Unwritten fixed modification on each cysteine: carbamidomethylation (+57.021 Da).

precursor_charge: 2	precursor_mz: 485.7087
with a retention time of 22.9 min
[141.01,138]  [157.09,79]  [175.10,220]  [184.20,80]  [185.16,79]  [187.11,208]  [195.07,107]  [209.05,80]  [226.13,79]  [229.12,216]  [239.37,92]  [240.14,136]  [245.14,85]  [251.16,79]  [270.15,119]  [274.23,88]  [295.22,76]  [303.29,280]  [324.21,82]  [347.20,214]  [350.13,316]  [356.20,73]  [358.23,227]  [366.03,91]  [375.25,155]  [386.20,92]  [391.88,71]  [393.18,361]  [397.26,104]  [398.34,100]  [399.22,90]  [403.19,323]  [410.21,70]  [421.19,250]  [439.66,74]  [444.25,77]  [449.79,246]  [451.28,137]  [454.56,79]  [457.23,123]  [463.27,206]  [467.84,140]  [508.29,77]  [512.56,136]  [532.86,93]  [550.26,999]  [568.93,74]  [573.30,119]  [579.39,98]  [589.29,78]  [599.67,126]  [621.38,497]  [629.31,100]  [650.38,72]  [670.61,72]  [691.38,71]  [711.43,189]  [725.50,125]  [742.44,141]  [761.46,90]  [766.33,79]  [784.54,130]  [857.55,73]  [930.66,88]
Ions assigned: [(157.09, "y1-H2O"), (175.10, "y1"), (187.11, "b2"), (229.12, "y2-NH3"), (303.29, "y3"), (350.13, "b3"), (403.19, "b4-H2O"), (421.19, "b4"), (463.27, "y4"), (508.29, "b5"), (550.26, "y5"), (621.38, "y6"), (650.38, "b6-H2O"), (725.50, "b7"), (766.33, "y7-H2O"), (784.54, "y7")]
Rank 1: ADYASCGAR
ID confidence: near certain, 99%
Elemental formula: C38H59N13O15S; Calculated monoisotopic mass: 969.3974 Da; Precursor error: +5.6 ppm; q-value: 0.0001; Residues whose order the peaks leave open: A1-D2

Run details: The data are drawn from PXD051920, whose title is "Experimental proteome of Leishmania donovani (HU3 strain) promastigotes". The sample material stems from Leishmania donovani. The peptides result from digestion with trypsin. The mass spectrometer used for acquisition was LTQ Orbitrap Velos. MS2 resolution: low (0.5 m/z tolerance).